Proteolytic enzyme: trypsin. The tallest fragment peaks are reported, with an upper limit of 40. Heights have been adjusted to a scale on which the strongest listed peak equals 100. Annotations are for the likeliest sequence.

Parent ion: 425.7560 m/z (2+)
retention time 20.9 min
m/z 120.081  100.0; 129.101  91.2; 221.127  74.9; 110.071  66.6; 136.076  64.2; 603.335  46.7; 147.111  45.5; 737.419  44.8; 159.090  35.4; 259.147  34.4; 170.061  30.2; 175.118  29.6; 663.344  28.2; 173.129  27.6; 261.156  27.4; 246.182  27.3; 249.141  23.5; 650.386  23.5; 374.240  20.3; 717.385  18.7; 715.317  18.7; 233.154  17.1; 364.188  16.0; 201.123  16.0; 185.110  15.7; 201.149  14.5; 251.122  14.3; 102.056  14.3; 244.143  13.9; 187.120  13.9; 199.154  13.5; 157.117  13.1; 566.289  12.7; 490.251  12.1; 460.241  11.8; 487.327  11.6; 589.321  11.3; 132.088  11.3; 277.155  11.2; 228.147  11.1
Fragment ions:
147.111  y1
261.156  y2
374.240  y3
487.327  y4
650.386  y5
737.419  y6
201.123  b2
364.188  b3
173.129  a2
136.076  imm. Y
Sequences that fit:
- LSYLLNK, highly likely, 90%
- LSYIQVK, less likely, 10%
Different peptides fit this precursor.
Mods: none; Chemical formula: C40H67N9O11; Theoretical neutral mass: 849.4960 Da; Precursor mass error: +1.7 ppm; Intensity explained: 26%; Bond coverage: 6 of 6; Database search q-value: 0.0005; Precursor neutral mass: 849.497 Da